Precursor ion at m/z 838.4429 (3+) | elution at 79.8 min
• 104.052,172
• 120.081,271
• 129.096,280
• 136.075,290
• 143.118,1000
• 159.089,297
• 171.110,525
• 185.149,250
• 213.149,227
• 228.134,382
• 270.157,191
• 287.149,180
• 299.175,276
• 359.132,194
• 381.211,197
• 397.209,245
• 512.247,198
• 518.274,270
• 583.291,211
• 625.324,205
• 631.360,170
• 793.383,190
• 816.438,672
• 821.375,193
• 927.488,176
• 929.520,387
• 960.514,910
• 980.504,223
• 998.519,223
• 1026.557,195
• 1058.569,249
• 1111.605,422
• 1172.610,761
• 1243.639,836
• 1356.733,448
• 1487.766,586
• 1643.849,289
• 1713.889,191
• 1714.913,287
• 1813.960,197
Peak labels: 143.118: a2, 1243.639: y11, 1172.610: y10, 816.438: y7, 1487.766: y13, 171.110: b2, 1356.733: y12, 929.520: y8, 228.134: b3, 1643.849: y15, 1714.913: y16, 120.081: imm F, 518.274: y4, 1058.569: y9, 583.291: b8-H2O, 512.247: b7-H2O, 381.211: y3, 1813.960: y17, 1026.557: b13, 927.488: b12, 104.052: imm M, 631.360: y5
Top candidate: GLGSSGAAVVAGVMLANEIGQLHFSK (prob. 99%)
Modifications: none
Calculated mass: 2512.3108 Da
Matched intensity: 63%
Cleavages seen: 16 of 25
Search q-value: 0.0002
Measured neutral mass: 2512.307 Da
Stretches of unproven order: G1-L2, S4-V9, G20-Q21, F24-K26

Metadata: For digestion, trypsin was used.